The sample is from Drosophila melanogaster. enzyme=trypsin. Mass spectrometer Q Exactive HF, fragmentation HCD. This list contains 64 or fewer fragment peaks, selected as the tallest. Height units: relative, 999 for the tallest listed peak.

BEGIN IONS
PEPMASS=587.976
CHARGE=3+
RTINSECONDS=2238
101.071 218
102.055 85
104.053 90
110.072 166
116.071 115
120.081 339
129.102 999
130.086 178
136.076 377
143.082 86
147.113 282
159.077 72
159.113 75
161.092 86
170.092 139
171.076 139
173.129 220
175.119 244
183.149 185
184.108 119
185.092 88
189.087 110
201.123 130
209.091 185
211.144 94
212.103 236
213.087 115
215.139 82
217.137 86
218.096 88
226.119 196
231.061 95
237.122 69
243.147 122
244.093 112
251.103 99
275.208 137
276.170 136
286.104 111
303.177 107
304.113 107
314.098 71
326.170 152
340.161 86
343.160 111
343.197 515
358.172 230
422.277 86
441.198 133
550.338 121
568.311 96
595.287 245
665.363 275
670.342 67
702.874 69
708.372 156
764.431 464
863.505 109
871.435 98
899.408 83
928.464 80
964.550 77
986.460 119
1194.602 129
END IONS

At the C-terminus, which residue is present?
Lysine [K].

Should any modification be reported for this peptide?
Modified: yes (deamidation on N6).

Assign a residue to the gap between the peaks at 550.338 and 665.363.
The gap equals 115.025 and corresponds to aspartate (D), which has a residue mass of 115.027.

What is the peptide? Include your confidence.
- NKDPLN[+0.9840]DTVVDQFKK (strong, 95%)

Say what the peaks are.
imm Q 101.071
imm F 120.081
y1-H2O 129.102
y1-NH3 130.086
y1 147.113
b3-NH3²⁺ 171.076
b2-NH3 226.119
b2 243.147
y2 275.208
DPL internal 326.170
b3-H2O 340.161
VDQ internal 343.160
b3 358.172
y3 422.277
b8-H2O²⁺ 441.198
y4 550.338
b5 568.311
y5 665.363
y12²⁺ 702.874
y6 764.431
y7 863.505
b8 899.408
y8 964.550
y10 1194.602

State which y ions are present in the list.
y1, y2, y3, y4, y5, y6, y7, y8, y10 and y12.

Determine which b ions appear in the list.
b2, b3, b5 and b8.

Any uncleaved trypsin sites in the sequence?
2, located after K2 and K14.

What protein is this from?
Myosin heavy chain, muscle (Mhc, P05661), residues 597 to 611 (other genes whose proteins hold it: 2).